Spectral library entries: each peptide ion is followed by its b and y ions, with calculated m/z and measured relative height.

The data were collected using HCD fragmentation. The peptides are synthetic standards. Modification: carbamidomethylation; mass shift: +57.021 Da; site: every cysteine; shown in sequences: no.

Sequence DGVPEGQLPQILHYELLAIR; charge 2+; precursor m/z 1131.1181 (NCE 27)
[995.560] 100.0 y17^2
[1465.853] 59.4 y12
[796.384] 23.7 b8
[1073.605] 16.0 y19^2
[1127.657] 12.5 y9
[882.512] 11.0 y15^2
[877.514] 9.9 y7
[1014.573] 9.2 y8
[1578.937] 8.7 y13
[733.430] 7.7 y12^2
[683.299] 7.0 b7
[175.119] 6.7 y1
[359.240] 6.5 y3
[789.972] 5.0 y13^2
[1045.094] 4.5 y18^2
[1384.722] 4.3 b13
[1240.741] 3.7 y10
[585.408] 3.0 y5
[272.124] 2.9 b3
[472.324] 2.7 y4
[1368.800] 2.5 y11
[288.203] 2.4 y2
[1764.017] 2.2 y15
[1902.996] 2.1 b17
[1247.663] 2.0 b12

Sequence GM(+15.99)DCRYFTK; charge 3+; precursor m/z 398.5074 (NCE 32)
[147.113] 100.0 y1
[437.716] 90.4 y6^2
[495.229] 66.3 y7^2
[248.160] 58.6 y2
[395.229] 21.3 y3
[205.064] 19.4 b2
[558.292] 9.9 y4
[357.700] 9.7 y5^2
[320.091] 4.5 b3
[874.424] 1.7 y6
[636.223] 1.6 b5
[198.118] 1.4 y3^2
[568.747] 1.1 y8^2

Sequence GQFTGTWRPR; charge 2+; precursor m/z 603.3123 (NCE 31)
[186.087] 100.0 b2
[510.772] 53.8 y8^2
[272.172] 49.0 y2
[772.421] 31.3 y6
[934.453] 30.7 b8
[1020.537] 29.6 y8
[873.469] 26.8 y7
[437.238] 23.8 y7^2
[333.156] 21.9 b3
[175.119] 18.2 y1
[574.802] 11.2 y9^2
[434.203] 10.8 b4
[386.714] 5.9 y6^2
[614.352] 5.4 y4
[358.204] 5.1 y5^2
[715.400] 5.1 y5
[1031.506] 5.0 b9
[491.225] 3.7 b5

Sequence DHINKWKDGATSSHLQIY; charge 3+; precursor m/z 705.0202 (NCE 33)
[253.093] 100.0 b2
[366.177] 31.2 b3
[182.081] 22.9 y1
[789.376] 15.8 b14^2
[720.847] 11.8 b13^2
[295.165] 11.0 y2
[845.918] 10.2 b15^2
[461.748] 9.0 b7^2
[519.262] 7.3 b8^2
[480.220] 5.8 b4
[608.315] 5.8 b5
[510.261] 4.7 y9^2
[909.948] 4.3 b16^2
[794.394] 3.8 b6
[583.291] 3.8 b10^2
[673.367] 3.8 y5
[423.224] 2.0 y3
[1076.537] 1.9 y10
[847.431] 1.9 y7
[677.331] 1.7 b12^2
[633.815] 1.6 b11^2
[397.701] 1.5 b6^2
[948.479] 1.3 y8
[1191.564] 1.2 y11
[930.984] 1.2 y16^2
[547.773] 1.1 b9^2
[922.489] 0.9 b7
[660.333] 0.8 y12^2
[1037.516] 0.7 b8

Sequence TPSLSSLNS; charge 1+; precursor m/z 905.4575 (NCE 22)
[686.372] 100.0 b7
[800.415] 99.7 b8
[486.256] 53.0 b5
[573.288] 34.3 b6
[399.224] 27.1 b4
[707.357] 20.9 y7
[507.241] 20.7 y5
[620.325] 19.4 y6
[804.410] 11.2 y8
[199.108] 4.7 b2
[286.140] 4.6 b3
[220.093] 4.4 y2
[333.177] 3.1 y3
[420.209] 3.0 y4

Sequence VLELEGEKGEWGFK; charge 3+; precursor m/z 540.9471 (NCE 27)
[704.841] 100.0 y12^2
[761.383] 47.1 y13^2
[640.320] 18.2 y11^2
[213.160] 14.8 b2
[583.777] 6.2 y10^2
[519.256] 4.2 y9^2
[723.346] 2.9 y6
[537.282] 2.6 y4
[1037.505] 2.2 y9
[342.202] 2.1 b3
[147.113] 1.5 y1
[851.441] 1.3 y7
[1166.548] 1.2 y10
[351.203] 1.2 y3
[294.181] 0.8 y2
[426.224] 0.6 y7^2
[455.286] 0.3 b4
[666.325] 0.3 y5
[980.484] 0.3 y8
[1279.632] 0.3 y11
[490.745] 0.1 y8^2
[770.393] 0.1 b7
[664.330] 0.1 b12^2

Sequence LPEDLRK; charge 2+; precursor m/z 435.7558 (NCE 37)
[379.214] 100.0 y6^2
[147.113] 81.7 y1
[660.367] 79.2 y5
[416.298] 75.5 y3
[340.187] 53.6 b3
[757.420] 51.1 y6
[531.325] 46.2 y4
[211.144] 11.9 b2

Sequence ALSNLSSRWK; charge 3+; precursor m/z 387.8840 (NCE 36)
[663.357] 100.0 y5
[776.441] 42.1 y6
[576.325] 32.5 y4
[185.128] 11.6 b2
[333.192] 10.3 y2
[147.113] 8.8 y1
[890.484] 6.9 y7
[388.724] 6.5 y6^2
[977.516] 6.3 y8
[332.182] 5.8 y5^2
[489.293] 4.0 y3
[489.262] 3.9 y8^2
[445.746] 0.8 y7^2
[288.666] 0.5 y4^2

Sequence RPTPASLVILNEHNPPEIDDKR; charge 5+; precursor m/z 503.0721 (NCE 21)
[563.957] 100.0 y14^3
[596.979] 97.3 y15^3
[526.262] 52.1 y13^3
[610.331] 42.6 b6
[723.415] 32.5 b7
[788.889] 25.1 y13^2
[523.299] 20.0 b5
[732.347] 17.2 y12^2
[485.254] 13.3 y8^2
[663.685] 11.2 y17^3
[634.674] 10.4 y16^3
[845.431] 9.8 y14^2
[254.161] 9.5 b2
[362.211] 8.5 b7^2
[355.209] 8.4 b3
[488.567] 8.2 y12^3
[411.745] 8.2 b8^2
[822.483] 6.6 b8
[646.352] 6.2 y5
[894.966] 6.0 y15^2
[305.669] 6.0 b6^2
[303.214] 5.5 y2
[226.634] 5.4 b4^2
[323.680] 3.9 y5^2
[262.153] 3.7 b5^2
[610.805] 3.1 y10^2
[542.275] 3.0 y9^2
[533.268] 2.6 y4
[969.500] 2.5 y8
[675.326] 2.2 y11^2
[687.364] 2.1 y18^3
[468.287] 1.8 b9^2
[436.727] 1.5 y7^2
[175.119] 1.3 y1
[209.624] 1.1 y3^2

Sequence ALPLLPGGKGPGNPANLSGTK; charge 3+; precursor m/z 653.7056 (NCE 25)
[726.384] 100.0 y16^2
[782.926] 18.7 y17^2
[887.994] 13.5 y19^2
[395.265] 11.0 b4
[508.349] 8.6 b5
[185.128] 5.7 b2
[282.181] 4.8 b3
[839.468] 3.7 y18^2
[147.113] 3.6 y1
[649.347] 2.7 y14^2
[787.431] 1.8 y8
[394.219] 1.6 y8^2
[1112.569] 1.4 y12
[556.788] 1.3 y12^2
[528.278] 0.8 y11^2

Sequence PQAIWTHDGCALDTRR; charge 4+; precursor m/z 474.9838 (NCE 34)
[216.638] 100.0 y3^2
[474.738] 81.8 y8^2
[651.304] 61.3 y11^2
[475.230] 61.2 b8^2
[532.251] 58.4 y9^2
[744.344] 50.7 y12^2
[600.781] 45.7 y10^2
[175.119] 35.7 y1
[226.119] 32.5 b2
[400.856] 28.6 y10^3
[297.156] 24.3 b3
[432.268] 19.6 y3
[800.886] 14.1 y13^2
[496.565] 12.2 y12^3
[410.240] 10.0 b4
[534.260] 8.3 y13^3
[434.539] 8.1 y11^3
[366.212] 5.9 y6^2
[948.468] 4.7 y8
[557.939] 4.4 y14^3
[547.295] 4.3 y4
[583.756] 3.9 b10^2
[446.227] 3.9 y7^2
[836.405] 3.7 y14^2
[596.319] 3.5 b5
[697.367] 2.4 b6
[274.151] 1.9 y4^2
[660.379] 1.6 y5
[949.453] 1.5 b8

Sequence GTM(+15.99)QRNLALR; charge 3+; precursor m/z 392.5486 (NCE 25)
[509.285] 100.0 y8^2
[435.767] 47.3 y7^2
[359.240] 35.6 y3
[288.203] 13.1 y2
[159.076] 12.4 b2
[371.738] 12.1 y6^2
[472.324] 8.6 y4
[175.119] 8.3 y1
[501.263] 7.1 b9^2
[586.367] 6.5 y5
[704.314] 4.2 b6
[409.203] 2.4 b7^2
[559.809] 1.9 y9^2
[295.639] 1.8 b5^2
[352.661] 1.7 b6^2
[236.666] 1.7 y4^2
[590.271] 1.7 b5
[306.112] 0.8 b3
[180.124] 0.4 y3^2

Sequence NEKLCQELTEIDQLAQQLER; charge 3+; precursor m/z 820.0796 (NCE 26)
[744.400] 100.0 y6
[673.363] 44.7 y5
[1100.569] 37.6 y9
[857.484] 29.4 y7
[304.162] 27.1 y2
[857.919] 24.1 b14^2
[545.304] 23.3 y4
[623.293] 22.7 b10^2
[801.377] 22.3 b13^2
[417.246] 20.0 y3
[175.119] 18.8 y1
[985.543] 17.4 y8
[1245.578] 15.9 b10
[737.348] 15.1 b12^2
[1015.488] 14.2 b8
[679.835] 11.4 b11^2
[902.404] 10.6 b7
[1116.535] 10.0 b9
[244.093] 8.7 b2
[1213.654] 8.5 y10
[1358.662] 8.3 b11
[558.771] 8.1 b9^2
[893.438] 7.8 b15^2
[508.247] 7.5 b8^2
[773.361] 7.2 b6
[451.705] 6.7 b7^2
[1078.039] 6.6 b18^2
[645.302] 6.3 b5
[1021.497] 5.9 b17^2
[957.467] 5.0 b16^2
[1342.696] 3.1 y11
[485.272] 2.9 b4
[372.188] 2.5 b3
[550.788] 2.5 y9^2
[1108.073] 2.5 y18^2
[337.185] 2.2 y5^2
[1443.744] 2.0 y12

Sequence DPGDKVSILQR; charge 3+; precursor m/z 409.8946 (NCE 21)
[508.298] 100.0 y9^2
[416.262] 79.0 y3
[303.178] 30.7 y2
[616.378] 29.3 y5
[529.346] 19.2 y4
[699.331] 16.7 b7
[556.825] 14.5 y10^2
[208.634] 12.5 y3^2
[213.087] 12.3 b2
[715.446] 8.7 y6
[422.274] 7.7 y7^2
[812.415] 7.6 b8
[175.119] 7.3 y1
[612.299] 5.7 b6
[513.230] 5.6 b5
[479.788] 5.5 y8^2
[265.176] 5.5 y4^2
[308.692] 4.9 y5^2
[406.711] 3.6 b8^2
[385.135] 2.9 b4
[350.169] 2.9 b7^2
[270.108] 2.9 b3